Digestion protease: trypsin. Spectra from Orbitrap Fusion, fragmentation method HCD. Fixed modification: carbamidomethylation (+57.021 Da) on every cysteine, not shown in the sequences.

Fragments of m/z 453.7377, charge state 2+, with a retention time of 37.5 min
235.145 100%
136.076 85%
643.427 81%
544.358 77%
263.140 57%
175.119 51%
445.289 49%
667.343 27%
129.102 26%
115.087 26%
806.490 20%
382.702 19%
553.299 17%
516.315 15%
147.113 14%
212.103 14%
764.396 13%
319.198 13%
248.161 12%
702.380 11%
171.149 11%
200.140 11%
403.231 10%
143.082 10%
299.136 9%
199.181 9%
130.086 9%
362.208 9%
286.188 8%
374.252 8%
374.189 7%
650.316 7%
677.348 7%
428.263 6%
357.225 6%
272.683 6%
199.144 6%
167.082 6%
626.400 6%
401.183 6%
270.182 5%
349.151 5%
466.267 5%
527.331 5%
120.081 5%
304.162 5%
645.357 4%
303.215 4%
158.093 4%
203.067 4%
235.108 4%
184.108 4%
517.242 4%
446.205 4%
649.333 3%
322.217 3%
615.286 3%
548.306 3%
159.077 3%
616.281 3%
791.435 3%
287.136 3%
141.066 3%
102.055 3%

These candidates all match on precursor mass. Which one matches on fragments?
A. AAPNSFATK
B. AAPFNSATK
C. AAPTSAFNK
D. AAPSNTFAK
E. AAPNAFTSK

Answer: A
Matched b and y ions by option: 9 for A, 7 for B, 5 for C, 6 for D and 6 for E.

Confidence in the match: near certain, 99%
Annotation: 115.09 [a2]; 120.08 [Imm-F]; 129.10 [y1-H2O]; 130.09 [y1-NH3]; 143.08 [b2]; 147.11 [y1]; 248.16 [y2]; 319.20 [y3]; 374.19 [y7-NH3^2+]; 382.70 [y7^2+]; 466.27 [y4]; 553.30 [y5]; 649.33 [y6-H2O]; 650.32 [y6-NH3]; 667.34 [y6]; 764.40 [y7]
Further peaks fit a co-eluting peptide: VYVVAAKR, charge 2, m/z 453.28; its peaks: 175.12 [y1]; 263.14 [b2]; 303.22 [y2]; 362.21 [b3]; 374.25 [y3]; 445.29 [y4]; 544.36 [y5]; 643.43 [y6]; 806.49 [y7]